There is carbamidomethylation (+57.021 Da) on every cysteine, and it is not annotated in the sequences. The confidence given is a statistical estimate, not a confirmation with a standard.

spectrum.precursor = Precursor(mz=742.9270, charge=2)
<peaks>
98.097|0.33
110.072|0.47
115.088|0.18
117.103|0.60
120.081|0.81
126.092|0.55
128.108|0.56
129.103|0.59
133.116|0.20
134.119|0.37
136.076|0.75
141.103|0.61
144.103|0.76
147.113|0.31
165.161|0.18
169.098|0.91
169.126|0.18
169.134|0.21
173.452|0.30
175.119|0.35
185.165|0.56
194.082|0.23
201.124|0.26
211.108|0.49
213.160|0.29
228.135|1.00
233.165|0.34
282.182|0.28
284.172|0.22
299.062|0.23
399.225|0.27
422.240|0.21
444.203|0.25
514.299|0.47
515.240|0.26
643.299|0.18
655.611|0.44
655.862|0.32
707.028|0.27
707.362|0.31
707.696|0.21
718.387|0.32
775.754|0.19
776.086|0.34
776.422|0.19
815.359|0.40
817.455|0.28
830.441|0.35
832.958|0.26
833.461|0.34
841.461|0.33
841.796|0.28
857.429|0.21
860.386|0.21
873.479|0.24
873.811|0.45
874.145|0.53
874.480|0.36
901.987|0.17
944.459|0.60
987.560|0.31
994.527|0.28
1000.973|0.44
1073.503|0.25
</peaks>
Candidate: VIADVGLVGFPNVGK (prob. 98%)
Monoisotopic mass: 1483.8399 Da
Mass error: -0.3 ppm
Explained intensity: 18%
Cleavages seen: 7 of 14
Neutral mass: 1483.839 Da
Order taken from the database: V1-I2, A3-D4, G6-L7, G9-F10, P11-G14
What each peak is: y1 (147.113), y5 (514.299), y7 (718.387), y8 (817.455), y10 (987.560), b2 (213.160), b4 (399.225), y1-H2O (129.103), a2 (185.165), F immonium (120.081)

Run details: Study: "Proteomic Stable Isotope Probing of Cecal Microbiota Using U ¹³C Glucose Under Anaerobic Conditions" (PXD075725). The sample: organism: mouse cecal microbiota; treatment: 100% U-13C glucose labelling; medium: deoxygenated M9 medium with 0.3 g/L sodium thioglycolate; setting: anaerobic incubation. Peptides were generated by digestion with trypsin. The instrument was Orbitrap Fusion Lumos, and the fragmentation method was HCD.